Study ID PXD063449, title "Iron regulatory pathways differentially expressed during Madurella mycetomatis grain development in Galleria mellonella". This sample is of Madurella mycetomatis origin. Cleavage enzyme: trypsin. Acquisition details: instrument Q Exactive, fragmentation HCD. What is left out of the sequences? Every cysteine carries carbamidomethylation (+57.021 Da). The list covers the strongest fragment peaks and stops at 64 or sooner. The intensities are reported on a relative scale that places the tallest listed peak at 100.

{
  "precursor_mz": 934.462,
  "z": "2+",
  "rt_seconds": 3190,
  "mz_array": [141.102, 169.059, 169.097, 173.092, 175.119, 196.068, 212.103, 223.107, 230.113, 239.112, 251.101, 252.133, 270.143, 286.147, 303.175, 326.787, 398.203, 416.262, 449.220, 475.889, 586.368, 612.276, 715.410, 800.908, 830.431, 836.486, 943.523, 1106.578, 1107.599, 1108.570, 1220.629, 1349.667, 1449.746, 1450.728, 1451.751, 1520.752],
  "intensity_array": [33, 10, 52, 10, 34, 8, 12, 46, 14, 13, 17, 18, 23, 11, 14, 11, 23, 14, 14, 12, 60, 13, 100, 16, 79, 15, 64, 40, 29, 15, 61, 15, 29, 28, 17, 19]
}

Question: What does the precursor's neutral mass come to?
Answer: M = (m/z − 1.00728) × 2 = 1866.909 Da.

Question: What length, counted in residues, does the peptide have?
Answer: Residues: 16.

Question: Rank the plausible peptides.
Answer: SYPATQNYIDEGILQR
Assignment confidence: high

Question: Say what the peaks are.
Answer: [(141.102, "internal PA-CO"), (169.097, "internal PA"), (173.092, "internal AT"), (175.119, "y1"), (212.103, "internal TQ-H2O"), (223.107, "a2"), (230.113, "internal TQ"), (251.101, "b2"), (252.133, "internal PAT-H2O"), (270.143, "internal PAT"), (286.147, "y2-NH3"), (303.175, "y2"), (398.203, "internal PATQ"), (416.262, "y3"), (586.368, "y5"), (715.410, "y6"), (800.908, "y14-NH3 2+"), (830.431, "y7"), (943.523, "y8"), (1106.578, "y9"), (1220.629, "y10"), (1449.746, "y12"), (1520.752, "y13")]

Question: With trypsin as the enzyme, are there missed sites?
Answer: None were missed.